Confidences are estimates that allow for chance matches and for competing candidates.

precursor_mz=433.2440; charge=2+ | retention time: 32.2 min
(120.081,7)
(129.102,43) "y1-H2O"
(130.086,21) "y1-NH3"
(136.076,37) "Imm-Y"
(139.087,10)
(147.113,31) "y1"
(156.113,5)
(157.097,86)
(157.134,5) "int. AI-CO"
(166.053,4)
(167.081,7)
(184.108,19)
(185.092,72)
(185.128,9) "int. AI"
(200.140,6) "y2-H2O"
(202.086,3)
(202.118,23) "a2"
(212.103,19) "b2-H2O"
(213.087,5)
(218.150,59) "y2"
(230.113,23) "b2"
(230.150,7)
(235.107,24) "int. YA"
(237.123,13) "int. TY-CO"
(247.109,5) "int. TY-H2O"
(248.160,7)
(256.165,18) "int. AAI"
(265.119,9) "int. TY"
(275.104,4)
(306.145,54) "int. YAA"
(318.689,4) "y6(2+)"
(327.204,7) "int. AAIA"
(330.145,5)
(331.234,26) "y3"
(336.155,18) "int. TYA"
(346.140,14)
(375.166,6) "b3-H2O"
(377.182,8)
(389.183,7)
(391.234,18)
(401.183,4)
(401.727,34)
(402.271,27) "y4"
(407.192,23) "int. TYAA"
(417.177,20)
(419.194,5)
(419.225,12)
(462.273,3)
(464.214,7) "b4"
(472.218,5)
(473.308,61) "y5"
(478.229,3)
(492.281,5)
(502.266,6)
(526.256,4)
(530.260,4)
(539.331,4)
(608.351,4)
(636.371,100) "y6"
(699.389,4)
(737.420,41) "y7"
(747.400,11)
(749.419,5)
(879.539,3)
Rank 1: [+57.0215]-ATYAAIAK [0.85]
Theoretical neutral mass: 864.4705 Da
Explained intensity: 63%
Bond coverage: 7 of 7
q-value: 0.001
Protein's organism: Trichoplusia ni
Neutral mass: 864.473 Da

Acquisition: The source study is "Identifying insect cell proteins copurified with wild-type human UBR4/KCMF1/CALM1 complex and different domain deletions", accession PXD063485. This one is from Trichoplusia ni. The sample: strain: High Five cells; material: purified recombinant human UBR4/KCMF1/CALM1 complex with copurified insect proteins; extract: HisTrap affinity and size-exclusion purification. Peptides were generated by digestion with trypsin. Spectra from Orbitrap Exploris 480, fragmentation method HCD.